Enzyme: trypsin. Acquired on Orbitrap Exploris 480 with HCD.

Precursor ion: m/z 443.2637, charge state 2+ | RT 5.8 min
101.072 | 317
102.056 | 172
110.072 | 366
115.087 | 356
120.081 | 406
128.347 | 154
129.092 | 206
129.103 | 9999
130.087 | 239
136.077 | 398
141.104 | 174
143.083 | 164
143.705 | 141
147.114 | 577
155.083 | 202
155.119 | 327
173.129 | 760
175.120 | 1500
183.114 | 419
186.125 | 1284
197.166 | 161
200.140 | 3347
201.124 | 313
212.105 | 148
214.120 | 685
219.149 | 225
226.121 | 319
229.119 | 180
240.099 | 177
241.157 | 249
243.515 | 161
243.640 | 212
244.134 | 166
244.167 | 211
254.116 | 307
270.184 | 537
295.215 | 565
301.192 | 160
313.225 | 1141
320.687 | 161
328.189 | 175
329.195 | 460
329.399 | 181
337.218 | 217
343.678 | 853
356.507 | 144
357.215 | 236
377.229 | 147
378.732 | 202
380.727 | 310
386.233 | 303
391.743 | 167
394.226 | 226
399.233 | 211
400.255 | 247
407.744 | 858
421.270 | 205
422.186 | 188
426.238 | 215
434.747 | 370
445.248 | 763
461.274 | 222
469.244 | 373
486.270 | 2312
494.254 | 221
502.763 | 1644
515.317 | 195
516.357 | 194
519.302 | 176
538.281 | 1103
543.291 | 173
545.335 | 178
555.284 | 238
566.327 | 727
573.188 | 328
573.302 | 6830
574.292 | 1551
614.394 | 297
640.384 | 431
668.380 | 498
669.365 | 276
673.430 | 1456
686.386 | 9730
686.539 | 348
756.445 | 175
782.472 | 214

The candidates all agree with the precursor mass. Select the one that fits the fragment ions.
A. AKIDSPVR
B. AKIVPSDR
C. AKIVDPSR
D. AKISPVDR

Candidate D.

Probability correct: 0.99
Explained peaks: 175.120 is y1 | 486.270 is y4 | 243.640 is y4^2 | 573.302 is y5 | 686.386 is y6 | 407.744 is y7^2 | 200.140 is b2 | 313.225 is b3 | 400.255 is b4 | 469.244 is y4-NH3 | 668.380 is y6-H2O | 669.365 is y6-NH3 | 399.233 is y7-NH3^2 | 183.114 is b2-NH3 | 295.215 is b3-H2O | 434.747 is p-NH3^2 | 173.129 is internal-IS-CO | 201.124 is internal-IS